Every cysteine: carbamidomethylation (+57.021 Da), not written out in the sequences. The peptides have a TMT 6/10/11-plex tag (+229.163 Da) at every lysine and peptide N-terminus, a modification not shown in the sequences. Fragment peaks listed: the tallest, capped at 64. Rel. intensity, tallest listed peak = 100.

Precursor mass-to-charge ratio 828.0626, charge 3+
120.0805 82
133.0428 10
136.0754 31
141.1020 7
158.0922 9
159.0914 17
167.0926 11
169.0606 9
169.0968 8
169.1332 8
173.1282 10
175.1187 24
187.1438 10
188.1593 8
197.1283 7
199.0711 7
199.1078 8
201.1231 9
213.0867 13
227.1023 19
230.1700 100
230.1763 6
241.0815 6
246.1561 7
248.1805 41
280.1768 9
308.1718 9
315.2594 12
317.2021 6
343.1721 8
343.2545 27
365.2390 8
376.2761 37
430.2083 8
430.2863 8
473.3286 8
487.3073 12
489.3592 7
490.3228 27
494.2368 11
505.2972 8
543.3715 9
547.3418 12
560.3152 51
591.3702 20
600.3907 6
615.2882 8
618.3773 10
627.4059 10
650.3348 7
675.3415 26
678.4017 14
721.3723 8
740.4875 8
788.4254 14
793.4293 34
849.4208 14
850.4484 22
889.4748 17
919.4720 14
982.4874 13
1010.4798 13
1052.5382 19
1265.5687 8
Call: LFTSDGCEGSFYTLDSLNAR
Certainty: very strong
Runners-up: none found
Molecular formula: C105[13C]4H165N26[15N]O37S
Error: -1.0 ppm
Explained intensity: 59%
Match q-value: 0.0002
Protein's organism: Rattus norvegicus
Order taken from the database: E8-F11, S16-N18
Identified fragments: 175.1187 (y1) | 246.1561 (y2) | 560.3152 (y5) | 675.3415 (y6) | 788.4254 (y7) | 889.4748 (y8) | 1052.5382 (y9) | 343.2545 (b1) | 490.3228 (b2) | 591.3702 (b3) | 678.4017 (b4) | 793.4293 (b5) | 850.4484 (b6) | 1010.4798 (b7) | 158.0922 (y1-NH3) | 343.1721 (y3-NH3) | 1265.5687 (b10-H2O) | 315.2594 (a1) | 982.4874 (a7) | 173.1282 (int SL-CO) | 201.1231 (int SL) | 120.0805 (F immonium) | 133.0428 (C(cam) immonium) | 136.0754 (Y immonium) | 230.1700 (intact tag)

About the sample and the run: Derived from Rattus norvegicus. Recorded for this sample: material: whole brain. Proteins were digested with trypsin. Acquired on Orbitrap Fusion with HCD.